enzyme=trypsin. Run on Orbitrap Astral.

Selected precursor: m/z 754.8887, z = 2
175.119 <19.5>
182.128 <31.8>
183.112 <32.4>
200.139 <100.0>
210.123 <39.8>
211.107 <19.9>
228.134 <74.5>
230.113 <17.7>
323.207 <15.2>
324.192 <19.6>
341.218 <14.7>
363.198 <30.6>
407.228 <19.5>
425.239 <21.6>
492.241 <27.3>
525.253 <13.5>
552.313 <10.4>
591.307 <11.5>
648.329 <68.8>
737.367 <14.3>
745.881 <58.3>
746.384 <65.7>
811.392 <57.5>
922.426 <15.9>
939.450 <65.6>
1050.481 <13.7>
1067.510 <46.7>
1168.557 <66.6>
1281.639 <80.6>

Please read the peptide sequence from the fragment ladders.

Given a precursor m/z of 754.8887 and a charge of 2+, the neutral mass equals 1507.763 Da.

Here is the y series, read from the C-terminus and starting from water plus a proton (19.018):
y1 175.119: +156.101 = R
y3 363.198: +188.079 = a gap (could be G + M, or S + T, in either order)
y4 492.241: +129.043 = E
y5 591.307: +99.066 = V
y6 648.329: +57.022 = G
y7 811.392: +163.063 = Y
y8 939.450: +128.058 = Q
y9 1067.510: +128.060 = Q
y10 1168.557: +101.047 = T
y11 1281.639: +113.082 = L/I
From the end of the y ladder to the whole peptide (MH+): 227.13 = a gap (could be A + R, or L/I + N, or Q + V, in either order)

Start at 1.007 (a proton) and follow the b series from the N-terminus:
b2 228.134: +227.127 = a gap (could be A + R, or L/I + N, or Q + V, in either order)
b3 341.218: +113.084 = L/I

Putting the steps together: [227.127]LTQQYGVE[188.079]R. This is not a full sequence. L stands for leucine or isoleucine, which have the same mass.

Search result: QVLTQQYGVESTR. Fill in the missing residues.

QV accounts for the 227.127 gap (calc. 227.127).
ST accounts for the 188.079 gap (calc. 188.080).
Total: 1507.763 Da calculated, 1507.763 Da from the precursor.

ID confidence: 0.99
Ion assignments: y1 at 175.12; a2 at 200.14; b2-H2O at 210.12; b2-NH3 at 211.11; b2 at 228.13; int(TQ) at 230.11; b3-H2O at 323.21; b3-NH3 at 324.19; b3 at 341.22; y3 at 363.20; b4-NH3 at 425.24; y4 at 492.24; y9-H2O(2+) at 525.25; b5-H2O at 552.31; y5 at 591.31; y6 at 648.33; parent-H2O(2+) at 745.88; parent-H2O(2+) isotope at 746.38; y7 at 811.39; y8-NH3 at 922.43; y8 at 939.45; y9-NH3 at 1050.48; y9 at 1067.51; y10 at 1168.56; y11 at 1281.64